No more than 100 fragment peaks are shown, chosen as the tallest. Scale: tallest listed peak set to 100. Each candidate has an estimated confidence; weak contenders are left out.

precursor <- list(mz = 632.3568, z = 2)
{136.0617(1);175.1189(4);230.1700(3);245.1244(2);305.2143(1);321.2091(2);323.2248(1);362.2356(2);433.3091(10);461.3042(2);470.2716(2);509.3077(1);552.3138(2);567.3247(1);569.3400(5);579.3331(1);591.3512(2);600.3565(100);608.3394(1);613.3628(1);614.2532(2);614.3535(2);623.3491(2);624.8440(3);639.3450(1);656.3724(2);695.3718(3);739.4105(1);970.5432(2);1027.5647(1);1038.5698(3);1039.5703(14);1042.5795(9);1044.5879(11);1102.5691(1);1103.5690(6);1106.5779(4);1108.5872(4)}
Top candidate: [TMTpro]-GVM[Oxidation]SPPLSR (confidence 85%)
Modifications: a TMTpro tag on the N-terminus and oxidation on M3 | Matched intensity: 64% | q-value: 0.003 | Source protein: Sterol regulatory element-binding protein 2 (SREBF2, Q12772) | Residues: 852-860 | Organism: Homo sapiens | Stretches of unproven order: P5-S8
Peak identities:
175.1189 y1
569.3400 y5
656.3724 y6
362.2356 b1
461.3042 b2
608.3394 b3
695.3718 b4
245.1244 y2-NH3
552.3138 y5-NH3
639.3450 y6-NH3
739.4105 y7-CH4SO
433.3091 a2
600.3565 p-CH4SO(2+)
623.3491 p-H2O(2+)
305.2143 tag ion

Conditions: Species of origin: Homo sapiens. Recorded for this sample: strain: SK-MEL-28; material: melanoma cells. The proteins were cleaved with trypsin. These are HCD spectra acquired on Orbitrap Exploris 480.